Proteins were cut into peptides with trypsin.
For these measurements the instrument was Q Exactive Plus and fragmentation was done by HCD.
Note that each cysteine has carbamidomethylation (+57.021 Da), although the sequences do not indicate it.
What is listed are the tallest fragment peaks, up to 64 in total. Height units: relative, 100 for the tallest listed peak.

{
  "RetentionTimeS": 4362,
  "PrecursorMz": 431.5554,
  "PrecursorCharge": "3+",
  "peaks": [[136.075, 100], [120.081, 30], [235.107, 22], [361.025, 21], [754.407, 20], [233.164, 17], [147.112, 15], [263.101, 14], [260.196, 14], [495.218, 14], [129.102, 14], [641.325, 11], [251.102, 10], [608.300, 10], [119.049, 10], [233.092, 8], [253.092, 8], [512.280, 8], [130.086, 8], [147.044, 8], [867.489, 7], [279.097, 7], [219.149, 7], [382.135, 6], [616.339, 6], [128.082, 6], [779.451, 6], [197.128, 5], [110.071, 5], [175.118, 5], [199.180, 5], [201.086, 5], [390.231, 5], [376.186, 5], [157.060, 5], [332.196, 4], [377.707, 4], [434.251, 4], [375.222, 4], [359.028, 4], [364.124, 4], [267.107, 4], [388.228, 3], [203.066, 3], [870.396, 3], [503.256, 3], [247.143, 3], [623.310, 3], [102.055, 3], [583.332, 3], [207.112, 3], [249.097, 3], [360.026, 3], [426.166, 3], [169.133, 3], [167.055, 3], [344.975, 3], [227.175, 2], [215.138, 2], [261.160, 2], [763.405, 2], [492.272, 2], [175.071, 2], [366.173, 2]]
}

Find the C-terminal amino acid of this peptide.
Lysine [K].

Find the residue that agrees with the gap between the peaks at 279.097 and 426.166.
Here the gap is 147.069, a match for phenylalanine (F) with its residue mass of 147.068.

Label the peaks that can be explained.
{"y1": 147.112, "y2": 260.196, "y3": 375.222, "y4": 512.280, "y5": 641.325, "y6": 754.407, "y6^2+": 377.707, "y7": 867.489, "y7^2+": 434.251, "b2": 279.097, "b3": 426.166, "y1-H2O": 129.102, "y1-NH3": 130.086, "y5-H2O": 623.310, "a2": 251.102, "internal-II-CO": 199.180, "internal-II": 227.175, "internal-FI-CO": 233.164, "internal-DF-CO": 235.107, "internal-EH-H2O": 249.097, "internal-HD": 253.092, "internal-FI": 261.160, "internal-DF": 263.101, "internal-EH": 267.107, "internal-EHD-H2O": 364.124, "internal-HDI": 366.173, "internal-DFI": 376.186, "internal-EHD": 382.135, "internal-IEHD": 495.218, "imm E": 102.055, "imm H": 110.071, "imm F": 120.081, "imm Y": 136.075}

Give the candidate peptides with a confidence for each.
1. YDFIIEHDIK [secure]

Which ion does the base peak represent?
Assignment for m/z 136.075: imm Y, i.e. the immonium ion of tyrosine.

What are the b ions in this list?
b2 and b3.

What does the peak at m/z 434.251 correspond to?
The ion observed at m/z 434.251 is y7^2+. It represents the last 7 residues (IIEHDIK), charge 2+.